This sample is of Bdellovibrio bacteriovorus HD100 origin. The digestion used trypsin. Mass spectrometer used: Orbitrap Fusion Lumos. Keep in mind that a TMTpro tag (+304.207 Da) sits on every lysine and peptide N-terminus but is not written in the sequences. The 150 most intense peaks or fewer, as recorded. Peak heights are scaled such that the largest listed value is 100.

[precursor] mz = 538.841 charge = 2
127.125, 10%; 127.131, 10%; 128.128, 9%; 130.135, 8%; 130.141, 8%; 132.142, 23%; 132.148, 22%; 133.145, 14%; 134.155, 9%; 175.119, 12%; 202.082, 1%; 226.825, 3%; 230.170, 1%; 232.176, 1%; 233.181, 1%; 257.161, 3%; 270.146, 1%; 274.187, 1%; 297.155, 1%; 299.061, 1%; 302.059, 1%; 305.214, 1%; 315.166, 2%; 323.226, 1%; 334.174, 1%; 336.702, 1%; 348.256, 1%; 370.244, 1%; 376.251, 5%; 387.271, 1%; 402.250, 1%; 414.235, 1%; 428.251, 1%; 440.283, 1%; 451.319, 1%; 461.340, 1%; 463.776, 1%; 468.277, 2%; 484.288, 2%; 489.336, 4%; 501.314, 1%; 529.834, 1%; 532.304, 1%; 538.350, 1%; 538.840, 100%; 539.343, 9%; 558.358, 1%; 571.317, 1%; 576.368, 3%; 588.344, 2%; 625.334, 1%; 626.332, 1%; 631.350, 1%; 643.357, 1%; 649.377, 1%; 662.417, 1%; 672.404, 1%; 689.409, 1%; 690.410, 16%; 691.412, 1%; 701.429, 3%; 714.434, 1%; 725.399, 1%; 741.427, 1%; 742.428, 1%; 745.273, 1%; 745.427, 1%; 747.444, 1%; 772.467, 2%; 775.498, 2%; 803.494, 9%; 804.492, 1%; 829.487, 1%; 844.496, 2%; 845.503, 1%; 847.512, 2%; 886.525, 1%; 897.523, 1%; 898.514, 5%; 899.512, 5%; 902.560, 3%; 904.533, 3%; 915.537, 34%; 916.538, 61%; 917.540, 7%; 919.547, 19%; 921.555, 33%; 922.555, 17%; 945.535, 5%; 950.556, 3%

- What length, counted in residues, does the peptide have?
  The peptide has 7 residues.

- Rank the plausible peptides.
  AISNLVR [99%]

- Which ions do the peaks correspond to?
  y(1) 175.12, y(2) 274.19, y(3) 387.27, y(4) 501.31, y(5) 588.34, y(6) 701.43, b(1) 376.25, b(2) 489.34, b(3) 576.37, b(4) 690.41, b(5) 803.49, b(6) 902.56, y(2)-17 257.16, y(3)-17 370.24, y(4)-17 484.29, y(5)-17 571.32, b(3)-18 558.36, b(4)-18 672.40, a(1) 348.26, a(2) 461.34, a(4) 662.42, a(5) 775.50, precursor-18^2 529.83, precursor^2 538.84, int. ISN-18 297.16, int. ISN 315.17, int. SNLV 414.24, int. ISNL 428.25, tag ion 305.21, tag reporter 127.13, tag reporter 127.13, tag reporter 128.13, tag reporter 130.14, tag reporter 130.14, tag reporter 132.14, tag reporter 132.15, tag reporter 133.15, tag reporter 134.16, precursor^2 isotope 539.34, b(4) isotope 691.41, b(5) isotope 804.49